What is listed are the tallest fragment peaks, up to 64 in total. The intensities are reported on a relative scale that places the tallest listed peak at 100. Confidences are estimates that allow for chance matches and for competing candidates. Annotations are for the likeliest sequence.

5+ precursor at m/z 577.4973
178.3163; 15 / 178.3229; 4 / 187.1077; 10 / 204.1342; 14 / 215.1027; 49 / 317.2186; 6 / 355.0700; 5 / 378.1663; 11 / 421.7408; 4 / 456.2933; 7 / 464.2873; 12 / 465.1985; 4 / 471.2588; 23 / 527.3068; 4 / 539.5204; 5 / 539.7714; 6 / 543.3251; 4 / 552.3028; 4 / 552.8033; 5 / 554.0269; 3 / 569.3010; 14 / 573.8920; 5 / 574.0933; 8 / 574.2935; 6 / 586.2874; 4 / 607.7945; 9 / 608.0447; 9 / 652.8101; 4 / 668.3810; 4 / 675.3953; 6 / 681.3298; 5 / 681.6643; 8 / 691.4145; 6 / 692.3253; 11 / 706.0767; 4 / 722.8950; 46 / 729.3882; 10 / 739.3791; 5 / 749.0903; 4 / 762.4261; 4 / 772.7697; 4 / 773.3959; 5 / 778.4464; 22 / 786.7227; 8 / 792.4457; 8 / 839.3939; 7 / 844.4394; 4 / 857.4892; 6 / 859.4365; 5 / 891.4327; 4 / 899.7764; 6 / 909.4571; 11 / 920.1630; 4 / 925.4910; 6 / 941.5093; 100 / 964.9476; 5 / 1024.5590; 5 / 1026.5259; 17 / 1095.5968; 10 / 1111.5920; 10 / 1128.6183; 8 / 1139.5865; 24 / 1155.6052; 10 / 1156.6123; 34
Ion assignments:
y8++: 421.7408
y4: 456.2933
z5: 527.3068
y5: 543.3251
c10++: 552.3028
c10++ isotope: 552.8033
precursor-H2O^5: 573.8920
precursor-NH3^5: 574.0933
precursor-NH3^5 isotope: 574.2935
b19+++: 681.3298
b19+++ isotope: 681.6643
y7: 729.3882
y15++: 773.3959
c22+++: 786.7227
z17++: 891.4327
z25+++: 899.7764
c26+++: 909.4571
b18++: 964.9476
Interpretation: IGEQLSALHHDHAEGFDALLGESPAIR, very likely
PTMs: none; Calculated mass: 2882.4311 Da; Share of listed intensity explained: 16%; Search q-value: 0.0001; Observed mass: 2882.450 Da; Order not fixed by the main ion series: I1-G2, E3-H10, D11-H12, A13-A18, G21-E22, P24-I26
Looks chimeric with: DVYSNIFLGK (2+, m/z 578.31): y2 204.1342, b2 215.1027, y3 317.2186, b3 378.1663, y4 464.2873, b4 465.1985, y6 691.4145, b6 692.3253, y7 778.4464, b7 839.3939, y8 941.5093

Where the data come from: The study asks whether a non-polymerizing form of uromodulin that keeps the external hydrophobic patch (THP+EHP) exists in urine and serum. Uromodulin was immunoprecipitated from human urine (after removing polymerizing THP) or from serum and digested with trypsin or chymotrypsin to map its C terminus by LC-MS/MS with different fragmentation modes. Experimental condition: organism: Homo sapiens; method: Orbitrap Fusion Lumos, trypsin digest, EThcD. Digest: trypsin. Fragmented by EThcD.